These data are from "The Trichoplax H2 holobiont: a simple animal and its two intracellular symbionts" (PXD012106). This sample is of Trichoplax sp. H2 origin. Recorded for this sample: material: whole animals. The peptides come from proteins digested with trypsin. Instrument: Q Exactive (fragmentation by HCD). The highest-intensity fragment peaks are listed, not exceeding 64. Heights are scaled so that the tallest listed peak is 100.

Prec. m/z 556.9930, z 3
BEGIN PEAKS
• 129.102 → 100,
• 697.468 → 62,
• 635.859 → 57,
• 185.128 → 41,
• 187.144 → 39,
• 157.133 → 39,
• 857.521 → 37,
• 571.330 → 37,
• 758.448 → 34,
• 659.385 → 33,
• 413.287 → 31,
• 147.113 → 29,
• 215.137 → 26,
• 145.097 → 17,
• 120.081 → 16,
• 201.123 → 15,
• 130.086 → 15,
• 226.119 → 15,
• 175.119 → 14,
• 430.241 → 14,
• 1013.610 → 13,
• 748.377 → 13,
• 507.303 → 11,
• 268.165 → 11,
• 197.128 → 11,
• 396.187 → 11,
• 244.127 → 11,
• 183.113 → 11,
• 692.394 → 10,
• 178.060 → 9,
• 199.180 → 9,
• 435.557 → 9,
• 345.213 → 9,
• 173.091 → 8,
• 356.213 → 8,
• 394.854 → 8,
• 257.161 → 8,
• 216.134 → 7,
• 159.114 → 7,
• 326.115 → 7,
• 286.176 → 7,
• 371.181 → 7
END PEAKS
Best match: IATLEGAGVVVTKSPAR [0.99]
PTMs: none
Calculated mass: 1667.9570 Da
Error: +0.1 ppm
Share of listed intensity explained: 56%
Backbone bonds with an ion: 10 of 16
Protein: Succinate--CoA ligase [ADP/GDP-forming] subunit alpha, mitochondrial (TRIADDRAFT_61514, B3SB73)
Peak annotations: 635.859 y13^2, 185.128 b2, 187.144 internal TL-CO, 157.133 a2, 857.521 y8, 571.330 y12^2, 758.448 y7, 659.385 y6, 215.137 internal TL, 145.097 internal AT-CO, 201.123 internal VT, 175.119 y1, 430.241 y4, 1013.610 y10, 507.303 y10^2, 268.165 b3-H2O, 197.128 internal TL-H2O, 183.113 internal VT-H2O, 692.394 y14^2, 173.091 internal AT, 216.134 internal KS, 286.176 b3